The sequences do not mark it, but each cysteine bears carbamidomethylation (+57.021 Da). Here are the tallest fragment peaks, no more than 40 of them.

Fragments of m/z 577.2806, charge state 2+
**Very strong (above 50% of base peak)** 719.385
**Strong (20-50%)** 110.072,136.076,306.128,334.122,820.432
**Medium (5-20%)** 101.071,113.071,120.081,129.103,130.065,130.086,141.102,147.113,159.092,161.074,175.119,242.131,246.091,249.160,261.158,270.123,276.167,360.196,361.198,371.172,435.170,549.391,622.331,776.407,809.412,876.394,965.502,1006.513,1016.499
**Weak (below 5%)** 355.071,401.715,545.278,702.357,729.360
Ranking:
1) M(ox)WTPGYLNR	probable, 90%
Modified residues: oxidation on M1
Calculated monoisotopic mass: 1152.5386 Da
Precursor error: +7.0 ppm
Intensity explained: 57%
Cleavages seen: 5 of 8
Protein match: Small ribosomal subunit protein mS27 (MRPS27, A0A8V0Y5S8)
Position in protein: 247-255
Precursor neutral mass: 1152.547 Da
Annotated peaks:
719.385 → y6
334.122 → b2
820.432 → y7
136.076 → Imm-Y
306.128 → a2
270.123 → b2-CH4SO
175.119 → y1
435.170 → b3
360.196 → y6²⁺
371.172 → b3-CH4SO
622.331 → y5
159.092 → Imm-W
1006.513 → y8
545.278 → parent-CH4SO²⁺
702.357 → y6-NH3
401.715 → y7-H2O²⁺

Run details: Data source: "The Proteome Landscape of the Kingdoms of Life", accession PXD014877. Sample conditions: organism: Gallus gallus; fraction: high-pH fraction 7. The protease here was trypsin. Fragment spectra were generated by HCD and measured on Q Exactive.